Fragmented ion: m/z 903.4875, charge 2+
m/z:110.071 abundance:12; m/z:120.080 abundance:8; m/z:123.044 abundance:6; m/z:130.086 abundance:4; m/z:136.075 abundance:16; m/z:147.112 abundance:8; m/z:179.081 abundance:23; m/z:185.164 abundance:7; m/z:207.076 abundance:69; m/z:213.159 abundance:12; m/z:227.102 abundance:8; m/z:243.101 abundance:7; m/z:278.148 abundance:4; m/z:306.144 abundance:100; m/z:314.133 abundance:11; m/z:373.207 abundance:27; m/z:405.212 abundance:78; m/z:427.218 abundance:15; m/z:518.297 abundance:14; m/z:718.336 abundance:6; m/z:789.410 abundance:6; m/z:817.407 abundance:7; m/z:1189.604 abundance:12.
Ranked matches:
1. (+43.01)-YVVLVPSELYAGVPEK, 0.40
Measured neutral mass: 1804.960 Da
Ion assignments: 147.112 y1, 373.207 y3, 1189.604 y11, 207.076 b1, 306.144 b2, 405.212 b3, 518.297 b4, 130.086 y1-NH3, 179.081 a1, 278.148 a2, 185.164 internal VL-CO, 213.159 internal VL, 227.102 internal PE, 314.133 internal PSE, 427.218 internal PSEL, 136.075 immonium Y

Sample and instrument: In terms of species, the sample is from Rattus norvegicus. Experimental condition: method: nanoLC-MS/MS, data-dependent acquisition, label-free. Digestion protease: trypsin.